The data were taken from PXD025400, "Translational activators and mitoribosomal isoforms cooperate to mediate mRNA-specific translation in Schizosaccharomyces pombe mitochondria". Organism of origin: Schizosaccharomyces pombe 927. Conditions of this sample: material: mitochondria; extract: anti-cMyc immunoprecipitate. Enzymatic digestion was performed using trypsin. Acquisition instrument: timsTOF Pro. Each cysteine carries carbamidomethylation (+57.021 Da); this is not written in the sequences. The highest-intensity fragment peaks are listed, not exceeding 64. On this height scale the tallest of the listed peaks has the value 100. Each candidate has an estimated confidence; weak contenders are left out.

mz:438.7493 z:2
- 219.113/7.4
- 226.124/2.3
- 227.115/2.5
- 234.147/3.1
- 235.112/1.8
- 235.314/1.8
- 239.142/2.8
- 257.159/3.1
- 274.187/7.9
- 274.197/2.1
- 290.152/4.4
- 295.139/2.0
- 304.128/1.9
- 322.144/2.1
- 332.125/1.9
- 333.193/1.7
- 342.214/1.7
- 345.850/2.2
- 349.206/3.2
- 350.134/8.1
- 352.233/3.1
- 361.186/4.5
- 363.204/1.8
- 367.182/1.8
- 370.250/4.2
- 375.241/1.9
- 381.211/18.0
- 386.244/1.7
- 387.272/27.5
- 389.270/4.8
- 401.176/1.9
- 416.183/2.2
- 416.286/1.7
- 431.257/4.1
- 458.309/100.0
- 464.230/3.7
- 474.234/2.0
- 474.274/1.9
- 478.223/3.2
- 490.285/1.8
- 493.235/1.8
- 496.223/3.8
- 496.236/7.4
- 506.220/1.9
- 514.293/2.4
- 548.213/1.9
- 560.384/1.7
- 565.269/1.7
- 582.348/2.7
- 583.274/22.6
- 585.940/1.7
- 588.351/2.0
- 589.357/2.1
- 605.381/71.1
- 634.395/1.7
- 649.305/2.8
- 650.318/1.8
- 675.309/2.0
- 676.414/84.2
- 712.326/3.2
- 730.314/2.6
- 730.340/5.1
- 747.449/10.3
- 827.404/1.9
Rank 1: EAAFAIVR
Assignment confidence: 99%
Modified residues: none
Molecular formula: C40H65N11O11
Precursor error: -2.8 ppm
Bond coverage: 6 of 7
Protein: Probable ADP-ribosylation factor-binding protein C25H2.16c (SPBC25H2.16c, P87157)
Taxon: Schizosaccharomyces pombe
Residues whose order the peaks leave open: V7-R8
Marked peaks:
m/z 219.113: internal-AF
m/z 257.159: y2-NH3
m/z 274.187: y2
m/z 290.152: internal-AAF
m/z 361.186: internal-AAFA
m/z 370.250: y3-NH3
m/z 387.272: y3
m/z 458.309: y4
m/z 588.351: y5-NH3
m/z 605.381: y5
m/z 676.414: y6
m/z 747.449: y7